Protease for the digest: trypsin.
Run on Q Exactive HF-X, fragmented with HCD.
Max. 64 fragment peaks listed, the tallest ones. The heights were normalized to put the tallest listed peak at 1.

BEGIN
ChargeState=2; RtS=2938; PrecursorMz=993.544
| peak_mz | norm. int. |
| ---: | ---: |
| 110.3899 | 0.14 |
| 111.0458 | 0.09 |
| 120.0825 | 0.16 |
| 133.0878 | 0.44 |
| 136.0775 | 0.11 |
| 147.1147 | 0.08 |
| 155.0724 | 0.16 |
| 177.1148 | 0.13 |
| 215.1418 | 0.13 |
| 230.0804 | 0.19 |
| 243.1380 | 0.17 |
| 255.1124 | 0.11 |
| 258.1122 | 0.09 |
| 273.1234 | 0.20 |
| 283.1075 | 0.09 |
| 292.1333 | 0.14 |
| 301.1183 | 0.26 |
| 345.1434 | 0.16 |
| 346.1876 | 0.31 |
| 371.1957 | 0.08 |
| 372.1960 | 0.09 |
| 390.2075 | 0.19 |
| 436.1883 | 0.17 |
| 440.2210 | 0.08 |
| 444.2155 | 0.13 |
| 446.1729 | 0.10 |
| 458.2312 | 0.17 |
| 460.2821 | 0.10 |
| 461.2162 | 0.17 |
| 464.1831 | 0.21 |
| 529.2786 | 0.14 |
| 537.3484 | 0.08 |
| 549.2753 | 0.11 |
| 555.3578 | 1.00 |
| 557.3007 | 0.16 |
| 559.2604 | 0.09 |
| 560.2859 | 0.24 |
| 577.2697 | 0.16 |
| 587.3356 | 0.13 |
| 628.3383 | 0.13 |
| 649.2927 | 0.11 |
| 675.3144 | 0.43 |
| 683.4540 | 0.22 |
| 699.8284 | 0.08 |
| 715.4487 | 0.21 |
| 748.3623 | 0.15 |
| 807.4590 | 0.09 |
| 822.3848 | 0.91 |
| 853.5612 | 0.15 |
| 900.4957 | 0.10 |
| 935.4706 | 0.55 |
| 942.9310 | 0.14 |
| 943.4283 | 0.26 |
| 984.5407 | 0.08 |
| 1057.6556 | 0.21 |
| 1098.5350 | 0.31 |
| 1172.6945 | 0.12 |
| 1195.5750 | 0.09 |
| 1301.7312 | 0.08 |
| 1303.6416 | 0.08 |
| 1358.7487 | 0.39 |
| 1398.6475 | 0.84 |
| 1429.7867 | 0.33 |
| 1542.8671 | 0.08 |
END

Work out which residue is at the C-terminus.
Lysine, i.e. K.

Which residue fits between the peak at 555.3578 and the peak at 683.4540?
The peaks are 128.0962 apart, matching lysine (K) with residue mass 128.0950.

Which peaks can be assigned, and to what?
120.0825 (imm F), 147.1147 (y1), 258.1122 (internal GEA), 345.1434 (internal SGEA), 371.1957 (internal GEAL), 444.2155 (b5), 537.3484 (y5-18), 555.3578 (y5), 557.3007 (b6), 628.3383 (b7), 683.4540 (y6), 807.4590 (y16^2), 853.5612 (y8), 900.4957 (y18^2), 984.5407 (prec-18^2), 1057.6556 (y10), 1301.7312 (y12), 1303.6416 (b14), 1358.7487 (y13), 1429.7867 (y14), 1542.8671 (y15)

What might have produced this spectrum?
VSGEALAGEDGFGIKPPTIK
Est. probability: 0.99

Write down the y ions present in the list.
y1, y5, y6, y8, y10, y12, y13, y14, y15, y16 and y18.

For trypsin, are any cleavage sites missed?
It has none.